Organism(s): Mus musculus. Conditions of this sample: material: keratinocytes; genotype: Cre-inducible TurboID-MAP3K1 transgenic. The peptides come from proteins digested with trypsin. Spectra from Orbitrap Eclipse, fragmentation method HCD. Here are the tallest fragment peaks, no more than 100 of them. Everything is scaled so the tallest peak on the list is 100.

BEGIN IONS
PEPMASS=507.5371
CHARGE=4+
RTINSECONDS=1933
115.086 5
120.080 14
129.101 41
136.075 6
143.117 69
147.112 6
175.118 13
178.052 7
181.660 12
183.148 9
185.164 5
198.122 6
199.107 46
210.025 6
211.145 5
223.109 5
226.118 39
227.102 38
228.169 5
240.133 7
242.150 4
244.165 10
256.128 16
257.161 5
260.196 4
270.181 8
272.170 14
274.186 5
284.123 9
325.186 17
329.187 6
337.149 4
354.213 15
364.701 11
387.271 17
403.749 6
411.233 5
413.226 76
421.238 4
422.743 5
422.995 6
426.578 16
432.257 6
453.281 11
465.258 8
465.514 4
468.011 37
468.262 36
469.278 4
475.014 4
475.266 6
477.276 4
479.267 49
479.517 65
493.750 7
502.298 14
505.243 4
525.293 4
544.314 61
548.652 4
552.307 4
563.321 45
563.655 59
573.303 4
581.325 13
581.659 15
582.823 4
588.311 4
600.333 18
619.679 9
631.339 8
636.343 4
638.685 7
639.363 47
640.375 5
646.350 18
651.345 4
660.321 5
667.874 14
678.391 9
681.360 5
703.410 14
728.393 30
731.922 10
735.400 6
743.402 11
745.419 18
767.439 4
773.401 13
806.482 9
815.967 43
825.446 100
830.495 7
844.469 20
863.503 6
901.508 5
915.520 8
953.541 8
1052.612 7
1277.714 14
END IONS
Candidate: LPE[Carbamidomethyl]PQKPQVKPPEDIVR, probability 65% / [Carbamidomethyl]-LPEPQKPQVKPPEDIVR, probability 10%
Observed mass: 2026.119 Da
What each peak is (top candidate): {"y1 +R": 175.12, "y2 +V": 274.19, "y3 +I": 387.27, "y4 +D": 502.30, "y5 +E": 631.34, "y6 +P": 728.39, "y6^2": 364.70, "y7 +P": 825.45, "y7^2": 413.23, "y8 +K": 953.54, "y8^2": 477.28, "y9 +V": 1052.61, "y11 +PQ": 1277.71, "y11^2": 639.36, "y11^3": 426.58, "y12^2 +K": 703.41, "y12^3": 469.28, "y13^2 +Q": 767.44, "y14^2 +P": 815.97, "y14^3": 544.31, "y16^3 +PE[Carbamidomethyl]": 638.69, "y16^4": 479.27, "b2 +LP": 211.15, "y2-NH3": 257.16, "a2": 183.15, "internal-PQV": 325.19, "internal-PQK": 354.21, "internal-KPQV": 453.28, "internal-PQKPQV": 678.39, "y16^4 isotope": 479.52}